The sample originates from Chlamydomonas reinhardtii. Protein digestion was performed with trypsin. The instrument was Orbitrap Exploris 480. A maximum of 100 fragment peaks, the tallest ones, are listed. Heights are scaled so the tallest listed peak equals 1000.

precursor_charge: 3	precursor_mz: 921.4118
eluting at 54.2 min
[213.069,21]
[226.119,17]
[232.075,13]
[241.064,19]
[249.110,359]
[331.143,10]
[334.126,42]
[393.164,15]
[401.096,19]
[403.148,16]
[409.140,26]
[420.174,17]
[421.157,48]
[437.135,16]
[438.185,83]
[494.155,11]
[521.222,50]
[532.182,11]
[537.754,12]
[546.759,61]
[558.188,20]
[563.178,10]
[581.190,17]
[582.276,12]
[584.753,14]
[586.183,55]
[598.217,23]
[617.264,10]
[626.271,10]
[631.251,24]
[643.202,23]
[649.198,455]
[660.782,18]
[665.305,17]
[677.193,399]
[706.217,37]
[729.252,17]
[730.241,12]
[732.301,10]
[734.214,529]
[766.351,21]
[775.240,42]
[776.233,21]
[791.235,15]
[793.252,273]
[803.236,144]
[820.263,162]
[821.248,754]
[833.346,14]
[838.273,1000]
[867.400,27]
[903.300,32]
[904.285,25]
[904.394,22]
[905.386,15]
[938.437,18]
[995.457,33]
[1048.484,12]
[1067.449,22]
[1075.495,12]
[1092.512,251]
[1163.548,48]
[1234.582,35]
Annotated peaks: 665.305 y_6 | 766.351 y_7 | 867.400 y_8 | 938.437 y_9 | 995.457 y_10 | 1092.512 y_11 | 546.759 y_11 2+ | 1163.548 y_12 | 582.276 y_12 2+ | 1234.582 y_13 | 232.075 b_2 | 532.182 b_5 | 631.251 b_6 | 732.301 b_7 | 833.346 b_8 | 1067.449 b_10 | 537.754 y_11-H2O 2+
Possible sequences:
- AC[Carbamidomethyl]GDQVTTAYTTC[Carbamidomethyl]VAAPGATTTTC[Carbamidomethyl]GAR (confidence 90%)
PTMs: carbamidomethylation on C2, carbamidomethylation on C13 and carbamidomethylation on C24
Molecular formula: C110H180N34O43S3
Error: +1.1 ppm
Explained intensity: 11%
Bonds covered: 14 of 26
Protein match: Uncharacterized protein (CHLRE_13g588700v5, A8HUZ6)
Position in protein: 392-418
Measured neutral mass: 2761.214 Da
Residues the ladder does not order: A1-C2, G3-Q5, A9-Y10, T11-V14, T22-R27